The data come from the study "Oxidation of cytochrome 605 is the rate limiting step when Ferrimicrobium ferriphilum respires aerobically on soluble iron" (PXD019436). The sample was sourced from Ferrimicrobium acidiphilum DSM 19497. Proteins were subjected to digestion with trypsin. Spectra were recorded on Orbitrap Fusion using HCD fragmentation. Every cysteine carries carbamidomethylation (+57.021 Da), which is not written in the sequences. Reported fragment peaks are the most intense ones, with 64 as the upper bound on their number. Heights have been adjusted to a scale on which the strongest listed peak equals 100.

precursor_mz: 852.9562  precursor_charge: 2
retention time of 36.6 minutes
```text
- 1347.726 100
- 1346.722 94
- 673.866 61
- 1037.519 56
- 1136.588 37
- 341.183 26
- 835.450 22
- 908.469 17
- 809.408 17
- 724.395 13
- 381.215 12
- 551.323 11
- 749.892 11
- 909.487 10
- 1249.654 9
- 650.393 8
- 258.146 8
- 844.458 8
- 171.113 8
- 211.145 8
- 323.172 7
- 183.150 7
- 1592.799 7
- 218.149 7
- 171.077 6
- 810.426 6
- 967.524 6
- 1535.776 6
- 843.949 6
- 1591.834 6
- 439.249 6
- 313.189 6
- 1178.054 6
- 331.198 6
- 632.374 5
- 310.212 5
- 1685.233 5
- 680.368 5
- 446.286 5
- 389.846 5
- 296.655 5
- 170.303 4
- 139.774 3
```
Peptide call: IGSTPLVEVEEGIYAK
Estimated confidence: firm
Other candidates: n/a
Chemical formula: C77H125N17O26; Calculated mass: 1703.8982 Da; Mass error: -0.2 ppm; Bond coverage: 13 of 15; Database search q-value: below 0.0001; Precursor neutral mass: 1703.898 Da; Peptide ends: one end was not made by the enzyme; Order not fixed by the main ion series: G12-I13, A15-K16
Peaks accounted for:
b2 171.113
internal-PL-CO 183.150
internal-PL 211.145
y2 218.149
b3 258.146
internal-PLV 310.212
b4-H2O 341.183
y3 381.215
y5 551.323
b7-H2O 650.393
y12 2+ 673.866
y6 680.368
y13 2+ 724.395
y7 809.408
parent-H2O 2+ 843.949
parent-NH3 2+ 844.458
y8 908.469
y9 1037.519
y10 1136.588
y11 1249.654
y12 1346.722
y12 isotope 1347.726
y15 1591.834